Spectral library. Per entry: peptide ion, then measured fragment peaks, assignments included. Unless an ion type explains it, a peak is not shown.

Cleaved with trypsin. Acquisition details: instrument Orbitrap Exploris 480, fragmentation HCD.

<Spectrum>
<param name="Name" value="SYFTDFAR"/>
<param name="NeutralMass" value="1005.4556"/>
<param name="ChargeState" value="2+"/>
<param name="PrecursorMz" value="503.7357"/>
<masses>120.080 136.074 158.091 175.118 221.126 223.106 229.127 246.154 249.122 251.100 346.136 364.146 369.678 376.192 393.221 508.247 592.269 609.293 738.352 756.360 919.431</masses>
<heights>0.26 0.15 0.01 0.08 0.04 1.00 0.02 0.02 0.03 0.15 0.01 0.03 0.02 0.01 0.16 0.12 0.01 0.33 0.05 0.68 0.02</heights>
<annotation>"imm(F)" "imm(Y)" "y1-NH3" "y1" "FT-CO internal" "a2" "y2-NH3" "y2" "FT internal" "b2" "FTD-H2O internal" "FTD internal" "y6-H2O++" "y3-NH3" "y3" "y4" "y5-NH3" "y5" "y6-H2O" "y6" "y7"</annotation>
</Spectrum>
Certainty: confident, 99%

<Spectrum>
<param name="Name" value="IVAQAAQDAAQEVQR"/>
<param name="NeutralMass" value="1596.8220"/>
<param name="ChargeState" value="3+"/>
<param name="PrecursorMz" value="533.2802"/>
<masses>175.118 185.162 200.101 213.157 244.091 271.138 303.175 321.170 370.207 386.164 402.245 412.250 483.287 531.282 554.326 642.320 659.341 730.377 797.411 801.411 916.439</masses>
<heights>0.30 0.57 0.41 0.40 0.17 0.24 0.27 0.24 0.14 0.18 0.49 0.18 0.28 0.91 0.15 0.32 1.00 0.85 0.44 0.17 0.40</heights>
<annotation>"y1" "a2" "AQ internal" "b2" "QD internal" "AQA internal" "y2" "y5-H2O++" "VAQA internal" "AAQD internal" "y3" "b4" "b5" "y4" "b6" "y5-NH3" "y5" "y6" "b8" "y7" "y8"</annotation>
</Spectrum>
Certainty: confident, 99%

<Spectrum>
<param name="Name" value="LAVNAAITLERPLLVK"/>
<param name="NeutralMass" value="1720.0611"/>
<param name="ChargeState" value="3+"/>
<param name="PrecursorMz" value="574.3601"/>
<masses>129.101 130.085 147.111 157.132 185.127 246.179 257.122 285.155 356.189 626.892 662.419 719.438 768.966 804.488 1068.672 1181.757</masses>
<heights>0.25 0.23 0.57 1.00 0.96 0.20 0.26 0.28 0.20 0.32 0.35 0.64 0.40 0.24 0.62 0.31</heights>
<annotation>"y1-H2O" "y1-NH3" "y1" "a2" "b2" "y2" "NAA internal" "AVN internal" "AVNA internal" "y11++" "y12++" "y13++" "y14++" "y15++" "y9" "y10"</annotation>
</Spectrum>
Certainty: confident, 99%

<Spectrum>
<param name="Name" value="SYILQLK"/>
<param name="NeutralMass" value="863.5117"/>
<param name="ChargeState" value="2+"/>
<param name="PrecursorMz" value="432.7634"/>
<masses>129.101 130.085 136.075 147.112 199.180 214.153 223.106 227.173 242.148 251.101 260.195 307.713 355.231 370.244 371.226 388.252 468.316 501.336 614.419 777.475</masses>
<heights>0.06 0.02 0.16 0.06 0.03 0.01 1.00 0.03 0.10 0.16 0.11 0.02 0.16 0.06 0.07 0.07 0.02 0.27 0.46 0.02</heights>
<annotation>"y1-H2O" "y1-NH3" "imm(Y)" "y1" "IL-CO internal" "LQ-CO internal" "a2" "IL internal" "LQ internal" "b2" "y2" "y5++" "ILQ internal" "y3-H2O" "y3-NH3" "y3" "ILQL internal" "y4" "y5" "y6"</annotation>
</Spectrum>
Certainty: fairly confident, 95%

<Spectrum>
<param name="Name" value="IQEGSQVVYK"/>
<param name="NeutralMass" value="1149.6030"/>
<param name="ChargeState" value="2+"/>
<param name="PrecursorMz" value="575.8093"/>
<masses>129.101 130.085 136.074 147.111 214.154 225.121 230.112 242.148 258.106 310.173 371.190 372.185 402.160 409.239 508.308 510.256 636.364 723.393 780.417 891.447 909.459 1020.488 1037.510</masses>
<heights>0.13 0.06 0.07 0.17 0.06 0.21 0.04 0.50 0.09 0.28 0.07 0.07 0.05 0.20 0.10 0.46 0.05 0.06 0.43 0.15 1.00 0.29 0.12</heights>
<annotation>"y1-H2O" "y1-NH3" "imm(Y)" "y1" "a2" "b2-NH3" "QE-CO internal" "b2" "QE internal" "y2" "b3" "GSQV internal" "QEGS internal" "y3" "y4" "y9-H2O++" "y5" "y6" "y7" "y8-H2O" "y8" "y9-NH3" "y9"</annotation>
</Spectrum>
Certainty: confident, 99%

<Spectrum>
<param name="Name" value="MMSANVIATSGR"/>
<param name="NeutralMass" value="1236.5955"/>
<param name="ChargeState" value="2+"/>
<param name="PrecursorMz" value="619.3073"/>
<masses>159.076 175.118 235.092 263.086 273.117 319.172 332.108 350.119 372.187 403.145 420.216 491.254 518.171 604.337 617.235 634.273 703.406 817.447 888.481 958.495 975.514 1106.559</masses>
<heights>0.05 0.08 0.51 0.30 0.08 0.05 0.10 0.13 0.08 0.06 0.18 0.48 0.08 0.84 0.04 0.06 0.29 0.44 0.25 0.05 1.00 0.18</heights>
<annotation>"SA internal" "y1" "a2" "b2" "SAN internal" "y3" "b3-H2O" "b3" "SANV internal" "b4-H2O" "y4" "y5" "b5-NH3" "y6" "b6-NH3" "b6" "y7" "y8" "y9" "y10-NH3" "y10" "y11"</annotation>
</Spectrum>
Certainty: confident, 99%